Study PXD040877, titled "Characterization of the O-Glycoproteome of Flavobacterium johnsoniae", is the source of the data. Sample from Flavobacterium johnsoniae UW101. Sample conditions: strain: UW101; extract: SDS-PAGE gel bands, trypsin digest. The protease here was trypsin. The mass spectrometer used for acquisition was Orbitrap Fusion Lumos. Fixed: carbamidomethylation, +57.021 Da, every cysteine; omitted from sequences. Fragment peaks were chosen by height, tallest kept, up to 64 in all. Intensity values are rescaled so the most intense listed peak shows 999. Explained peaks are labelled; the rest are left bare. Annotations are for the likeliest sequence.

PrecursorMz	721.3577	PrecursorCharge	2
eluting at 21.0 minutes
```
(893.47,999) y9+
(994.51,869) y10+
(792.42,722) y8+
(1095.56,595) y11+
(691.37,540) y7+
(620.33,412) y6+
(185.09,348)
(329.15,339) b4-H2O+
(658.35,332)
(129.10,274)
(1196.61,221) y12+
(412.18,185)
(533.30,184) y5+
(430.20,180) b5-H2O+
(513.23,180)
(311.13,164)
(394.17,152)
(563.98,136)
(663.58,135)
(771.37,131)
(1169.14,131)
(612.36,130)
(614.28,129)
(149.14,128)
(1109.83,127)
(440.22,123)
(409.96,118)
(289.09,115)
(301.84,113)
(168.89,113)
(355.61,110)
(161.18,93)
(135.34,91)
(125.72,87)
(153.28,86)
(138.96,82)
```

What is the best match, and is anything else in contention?
* GSTTTTTTASGTTVR (very strong)

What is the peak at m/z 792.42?
The ion y8+ accounts for m/z 792.42: the last 8 residues (TASGTTVR), charge 1+.